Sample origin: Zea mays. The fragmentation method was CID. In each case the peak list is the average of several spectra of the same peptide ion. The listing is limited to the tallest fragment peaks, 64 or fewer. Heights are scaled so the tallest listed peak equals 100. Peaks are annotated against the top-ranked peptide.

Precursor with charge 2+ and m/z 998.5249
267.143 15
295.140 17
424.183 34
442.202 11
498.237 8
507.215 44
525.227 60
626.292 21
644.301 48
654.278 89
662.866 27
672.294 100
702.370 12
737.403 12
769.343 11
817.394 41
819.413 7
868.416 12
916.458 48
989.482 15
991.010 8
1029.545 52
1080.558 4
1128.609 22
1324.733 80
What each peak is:
267.143,a2
295.140,b2
424.183,b3
507.215,b4-H2O
525.227,b4
644.301,a5
654.278,b5-H2O
662.866,y12++
672.294,b5
702.370,y6
769.343,b6
817.394,y7
868.416,b7
916.458,y8
1029.545,y9
1080.558,b9
1128.609,y10
1324.733,y12
Leading candidate: FFETFPVVLVDEEGIVR - almost certain, 99%
PTMs: none
Chemical formula: C95H142N20O27
Explained intensity: 90%
From protein: Photosystem II CP47 reaction center protein (psbB, P05641)
Position in protein: 362-378
Residues the ladder does not order: E12-R17